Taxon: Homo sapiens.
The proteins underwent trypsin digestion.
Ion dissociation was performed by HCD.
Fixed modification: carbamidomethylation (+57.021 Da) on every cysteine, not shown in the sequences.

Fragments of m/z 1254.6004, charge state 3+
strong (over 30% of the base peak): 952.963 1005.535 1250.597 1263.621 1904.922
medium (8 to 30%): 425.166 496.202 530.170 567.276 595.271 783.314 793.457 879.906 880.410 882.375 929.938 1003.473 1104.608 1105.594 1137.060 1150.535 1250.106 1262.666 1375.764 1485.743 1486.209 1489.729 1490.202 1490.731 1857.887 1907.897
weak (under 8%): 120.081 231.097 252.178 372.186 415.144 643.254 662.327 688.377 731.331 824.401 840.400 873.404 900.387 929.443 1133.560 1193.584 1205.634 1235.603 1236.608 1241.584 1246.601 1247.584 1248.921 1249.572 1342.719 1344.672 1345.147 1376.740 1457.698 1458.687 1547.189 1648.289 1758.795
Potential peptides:
1. GTNVMVTHYFLPPDDAVPSDDDLGTVPDYNQLKK, 0.90
Modified residues: none | Monoisotopic mass: 3760.7931 Da | Error: -3.6 ppm | Bonds covered: 15 of 33 | Species: Homo sapiens
Peak assignments: 120.081 [imm. F], 372.186 [b4], 415.144 [internal PSDD], 425.166 [internal PPDD], 496.202 [internal PPDDA], 530.170 [internal PSDDD], 595.271 [internal PPDDAV], 643.254 [internal PSDDDL], 688.377 [y12^2], 731.331 [internal PDYNQL], 793.457 [y6], 840.400 [b8], 879.906 [b16^2], 880.410 [b16^2 iso1], 929.443 [b17^2], 952.963 [y17^2], 1003.473 [b9], 1005.535 [y8], 1104.608 [y9], 1150.535 [b10], 1205.634 [y10], 1235.603 [y33^3], 1241.584 [b23-18^2], 1246.601 [b11-17], 1248.921 [p-17^3], 1250.106 [y23^2], 1250.597 [y23^2 iso1], 1262.666 [y11], 1263.621 [b11], 1375.764 [y12], 1457.698 [b13], 1758.795 [b16], 1857.887 [b17], 1904.922 [y17]